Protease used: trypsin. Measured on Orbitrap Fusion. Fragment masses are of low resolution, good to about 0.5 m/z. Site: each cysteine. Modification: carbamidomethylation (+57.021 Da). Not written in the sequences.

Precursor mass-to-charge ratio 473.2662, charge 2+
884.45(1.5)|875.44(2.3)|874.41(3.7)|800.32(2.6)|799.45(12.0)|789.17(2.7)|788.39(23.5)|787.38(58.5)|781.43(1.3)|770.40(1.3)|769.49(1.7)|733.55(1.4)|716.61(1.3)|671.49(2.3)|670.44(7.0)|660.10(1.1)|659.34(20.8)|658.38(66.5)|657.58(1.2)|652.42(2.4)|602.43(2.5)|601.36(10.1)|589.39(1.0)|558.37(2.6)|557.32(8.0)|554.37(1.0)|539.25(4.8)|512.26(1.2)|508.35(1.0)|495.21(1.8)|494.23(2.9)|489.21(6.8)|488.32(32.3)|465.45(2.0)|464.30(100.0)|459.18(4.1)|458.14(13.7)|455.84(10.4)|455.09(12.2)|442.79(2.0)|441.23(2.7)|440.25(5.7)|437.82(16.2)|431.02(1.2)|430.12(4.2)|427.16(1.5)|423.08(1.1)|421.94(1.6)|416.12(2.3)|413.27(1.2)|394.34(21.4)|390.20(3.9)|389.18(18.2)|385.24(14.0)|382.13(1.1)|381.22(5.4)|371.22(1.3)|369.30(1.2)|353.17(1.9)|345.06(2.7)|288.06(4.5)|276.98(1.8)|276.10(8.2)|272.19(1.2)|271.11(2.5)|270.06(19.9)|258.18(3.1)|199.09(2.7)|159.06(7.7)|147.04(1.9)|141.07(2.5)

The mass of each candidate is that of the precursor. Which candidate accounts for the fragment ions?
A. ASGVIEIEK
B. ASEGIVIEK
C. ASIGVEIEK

B = ASEGIVIEK.

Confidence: very high, 99%
Identified fragments: y2+ +EK 276.10; y3+ +I 389.18; y4+ +V 488.32; y5+ +I 601.36; y6+ +G 658.38; y7+ +E 787.38; y7++ 394.34; y8+ +S 874.41; y8++ 437.82; b2+ +AS 159.06; b3+ +E 288.06; b4+ +G 345.06; b5+ +I 458.14; b6+ +V 557.32; b7+ +I 670.44; b8+ +E 799.45; y2-H2O+ 258.18; y7-H2O++ 385.24; b2-H2O+ 141.07; b3-H2O+ 270.06; b5-H2O+ 440.25; b6-H2O+ 539.25; b7-H2O+ 652.42; precursor-H2O++ 464.30; y3+ isotope 390.20; b5+ isotope 459.18; y4+ isotope 489.21; b6+ isotope 558.37; y5+ isotope 602.43; y6+ isotope 659.34; b7+ isotope 671.49; y7+ isotope 788.39; b8+ isotope 800.32; y8+ isotope 875.44